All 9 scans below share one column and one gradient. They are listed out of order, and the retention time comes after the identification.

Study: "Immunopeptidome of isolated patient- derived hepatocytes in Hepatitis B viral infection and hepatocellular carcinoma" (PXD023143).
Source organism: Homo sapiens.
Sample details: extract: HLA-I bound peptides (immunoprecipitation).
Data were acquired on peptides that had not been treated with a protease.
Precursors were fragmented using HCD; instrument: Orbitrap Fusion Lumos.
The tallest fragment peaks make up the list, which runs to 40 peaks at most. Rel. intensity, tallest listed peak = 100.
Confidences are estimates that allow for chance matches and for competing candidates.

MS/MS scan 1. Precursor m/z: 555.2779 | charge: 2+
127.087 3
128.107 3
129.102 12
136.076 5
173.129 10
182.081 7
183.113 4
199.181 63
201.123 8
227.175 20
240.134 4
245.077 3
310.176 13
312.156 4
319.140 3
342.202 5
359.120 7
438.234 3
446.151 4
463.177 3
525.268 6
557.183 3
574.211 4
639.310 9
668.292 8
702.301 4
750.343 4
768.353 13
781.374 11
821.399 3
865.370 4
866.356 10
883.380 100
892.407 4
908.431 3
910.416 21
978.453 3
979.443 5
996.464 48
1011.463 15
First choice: ILDENSQKY
Certainty: firm, 99%
Annotation: y1 182.081, y2 310.176, y3 438.234, y4 525.268, y5 639.310, y6 768.353, y7 883.380, y8 996.464, b2 227.175, b3 342.202, y6-H2O 750.343, y7-H2O 865.370, y7-NH3 866.356, y8-H2O 978.453, y8-NH3 979.443, a2 199.181, internal-DE 245.077, internal-DEN 359.120, internal-DENS 446.151, imm(Y) 136.076
Apparently also in the isolation window: VTEIDQDKY, 2+, precursor 555.77. Ions: b2 201.123, y5 668.292, y6 781.374, y7 910.416, y8 1011.463
Retention time: 37.7 min

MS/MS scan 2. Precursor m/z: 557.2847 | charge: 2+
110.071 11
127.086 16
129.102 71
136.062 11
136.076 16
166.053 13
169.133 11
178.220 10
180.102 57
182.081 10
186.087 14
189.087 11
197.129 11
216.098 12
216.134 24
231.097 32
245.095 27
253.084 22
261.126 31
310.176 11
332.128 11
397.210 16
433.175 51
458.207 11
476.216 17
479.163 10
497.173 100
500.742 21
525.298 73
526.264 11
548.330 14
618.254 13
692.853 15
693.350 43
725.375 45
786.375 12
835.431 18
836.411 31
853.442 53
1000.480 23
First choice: IM[Oxidation]QSIQSKY
Certainty: firm, 99%
Annotation: y1 182.081, y2 310.176, y3 397.210, y6 725.375, y7 853.442, y8 1000.480, y8++ 500.742, b2 261.126, b4 476.216, y7-H2O 835.431, y7-NH3 836.411, b2-CH4SO 197.129, b4-H2O 458.207, b7-H2O 786.375, imm(Y) 136.076
Retention time: 35.7 min

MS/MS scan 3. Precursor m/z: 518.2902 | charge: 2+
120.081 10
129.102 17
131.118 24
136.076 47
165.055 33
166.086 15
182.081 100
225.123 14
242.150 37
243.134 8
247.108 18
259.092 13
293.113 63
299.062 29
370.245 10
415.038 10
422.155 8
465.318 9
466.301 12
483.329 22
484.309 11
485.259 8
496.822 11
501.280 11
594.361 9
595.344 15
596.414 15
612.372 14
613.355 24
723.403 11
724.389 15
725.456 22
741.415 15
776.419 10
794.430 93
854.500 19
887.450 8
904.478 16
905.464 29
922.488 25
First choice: LQKLLEEY
Certainty: firm, 99%
Annotation: y1 182.081, y6 794.430, y7 922.488, b2 242.150, b3 370.245, b4 483.329, b5 596.414, b6 725.456, b7 854.500, y2-H2O 293.113, y3-H2O 422.155, y6-H2O 776.419, y7-H2O 904.478, y7-NH3 905.464, b2-NH3 225.123, b4-H2O 465.318, b4-NH3 466.301, internal-LE 243.134, internal-EE 259.092, internal-LLEE 485.259, imm(Y) 136.076
Retention time: 56.1 min

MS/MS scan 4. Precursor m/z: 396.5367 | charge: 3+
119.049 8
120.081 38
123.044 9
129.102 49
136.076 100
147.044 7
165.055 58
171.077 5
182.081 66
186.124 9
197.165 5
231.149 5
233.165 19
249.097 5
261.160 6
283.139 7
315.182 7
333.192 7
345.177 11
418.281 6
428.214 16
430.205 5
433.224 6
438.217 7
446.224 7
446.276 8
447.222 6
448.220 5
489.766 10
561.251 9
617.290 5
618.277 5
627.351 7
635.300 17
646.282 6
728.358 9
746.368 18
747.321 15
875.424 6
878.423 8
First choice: KTDTDGKFLY
Certainty: firm, 99%
Annotation: y1 182.081, y5 627.351, b3 345.177, b4 446.224, b5 561.251, b6 618.277, b7 746.368, b8++ 447.222, b4-H2O 428.214, b7-H2O 728.358, b8-H2O 875.424, b8-H2O++ 438.217, internal-GK 186.124, internal-FL-CO 233.165, internal-FL 261.160, internal-GKF 333.192, internal-GKFL 446.276, internal-DGKF 448.220, imm(F) 120.081, imm(Y) 136.076
Retention time: 44.8 min

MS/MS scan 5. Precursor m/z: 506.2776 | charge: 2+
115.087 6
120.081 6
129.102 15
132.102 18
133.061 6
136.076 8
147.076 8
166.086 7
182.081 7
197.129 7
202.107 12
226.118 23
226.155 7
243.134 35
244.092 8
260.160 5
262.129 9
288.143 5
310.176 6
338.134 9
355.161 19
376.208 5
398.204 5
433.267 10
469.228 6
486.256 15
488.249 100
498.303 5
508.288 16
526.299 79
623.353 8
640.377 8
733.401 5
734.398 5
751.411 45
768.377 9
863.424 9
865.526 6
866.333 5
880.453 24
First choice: KPNSVPQEL
Certainty: firm, 99%
Annotation: y1 132.102, y4 486.256, b2 226.155, b5 526.299, b6 623.353, b7 751.411, b7++ 376.208, b8 880.453, y2-H2O 243.134, y4-NH3 469.228, b5-H2O 508.288, b7-H2O 733.401, b8-NH3 863.424, a5 498.303, internal-VP 197.129, internal-PQ 226.118, internal-PQE 355.161, internal-PNSV 398.204
Retention time: 40.7 min

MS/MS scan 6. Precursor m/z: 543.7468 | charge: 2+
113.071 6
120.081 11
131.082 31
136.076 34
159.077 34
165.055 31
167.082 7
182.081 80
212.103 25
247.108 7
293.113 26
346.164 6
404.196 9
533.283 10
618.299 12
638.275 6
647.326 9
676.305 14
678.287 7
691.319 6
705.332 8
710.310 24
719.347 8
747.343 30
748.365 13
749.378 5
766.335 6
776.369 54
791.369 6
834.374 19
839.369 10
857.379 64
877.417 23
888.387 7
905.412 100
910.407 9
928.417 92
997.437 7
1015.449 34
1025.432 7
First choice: ASAFRNEEY
Certainty: firm, 99%
Annotation: y1 182.081, y5 710.310, y6 857.379, y7 928.417, y8 1015.449, b2 159.077, b5 533.283, b6 647.326, b7 776.369, b8 905.412, y2-H2O 293.113, y6-H2O 839.369, y7-H2O 910.407, y8-H2O 997.437, b3-H2O 212.103, b8-NH3 888.387, a2 131.082, a8 877.417, imm(F) 120.081, imm(Y) 136.076
Retention time: 38.3 min

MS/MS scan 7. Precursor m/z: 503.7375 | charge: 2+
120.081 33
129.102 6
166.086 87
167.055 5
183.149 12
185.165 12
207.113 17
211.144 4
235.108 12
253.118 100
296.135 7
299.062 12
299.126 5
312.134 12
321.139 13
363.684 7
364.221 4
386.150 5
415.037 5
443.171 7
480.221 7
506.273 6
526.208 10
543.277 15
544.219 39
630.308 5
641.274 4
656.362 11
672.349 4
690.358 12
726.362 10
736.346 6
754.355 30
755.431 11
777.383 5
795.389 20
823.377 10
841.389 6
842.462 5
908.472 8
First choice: TM[Oxidation]HGTPISF
Certainty: firm, 99%
Annotation: y1 166.086, y2 253.118, b3 386.150, b4 443.171, b5 544.219, b6 641.274, b6++ 321.139, b7 754.355, b8 841.389, y2-H2O 235.108, b5-CH4SO 480.221, b5-H2O 526.208, b6-H2O++ 312.134, b7-CH4SO 690.358, b7-H2O 736.346, b8-H2O 823.377, a7 726.362, internal-PI-CO 183.149, internal-PI 211.144, internal-HGT 296.135, imm(F) 120.081
Apparently also in the isolation window: VLKEEGVSF, 2+, precursor 504.27. Ions: b6 656.362, b7 755.431, y7 795.389, b8 842.462, y8 908.472
Retention time: 53.5 min

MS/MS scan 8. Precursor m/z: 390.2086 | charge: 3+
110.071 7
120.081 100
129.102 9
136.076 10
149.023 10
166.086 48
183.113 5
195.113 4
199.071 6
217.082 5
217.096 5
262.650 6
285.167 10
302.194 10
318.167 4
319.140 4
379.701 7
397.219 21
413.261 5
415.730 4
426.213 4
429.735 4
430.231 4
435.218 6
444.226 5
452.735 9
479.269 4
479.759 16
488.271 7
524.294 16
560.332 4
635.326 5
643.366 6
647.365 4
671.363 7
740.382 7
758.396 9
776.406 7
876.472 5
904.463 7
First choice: RQKFSEQVF
Certainty: firm, 99%
Annotation: y1 166.086, b2 285.167, b3 413.261, b4 560.332, b5 647.365, b6 776.406, b7 904.463, b7++ 452.735, b6-H2O 758.396, b6-H2O++ 379.701, b7-NH3++ 444.226, a7 876.472, internal-SE-H2O 199.071, internal-SE 217.082, imm(F) 120.081
Retention time: 45.6 min

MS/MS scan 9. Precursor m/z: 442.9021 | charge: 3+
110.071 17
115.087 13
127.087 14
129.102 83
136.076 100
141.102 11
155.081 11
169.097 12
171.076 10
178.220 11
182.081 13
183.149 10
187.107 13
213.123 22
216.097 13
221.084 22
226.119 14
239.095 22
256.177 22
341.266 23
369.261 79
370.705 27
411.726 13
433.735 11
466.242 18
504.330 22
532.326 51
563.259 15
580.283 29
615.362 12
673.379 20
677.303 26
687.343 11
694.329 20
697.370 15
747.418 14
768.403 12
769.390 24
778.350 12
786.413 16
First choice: RVIYTNNQRY
Certainty: firm, 99%
Annotation: y1 182.081, y3 466.242, y4 580.283, y5 694.329, b2 256.177, b3 369.261, b4 532.326, b6 747.418, y4-NH3 563.259, y5-NH3 677.303, y6-NH3 778.350, b5-H2O 615.362, a3 341.266, a4 504.330, internal-TN 216.097, imm(Y) 136.076
Retention time: 32.9 min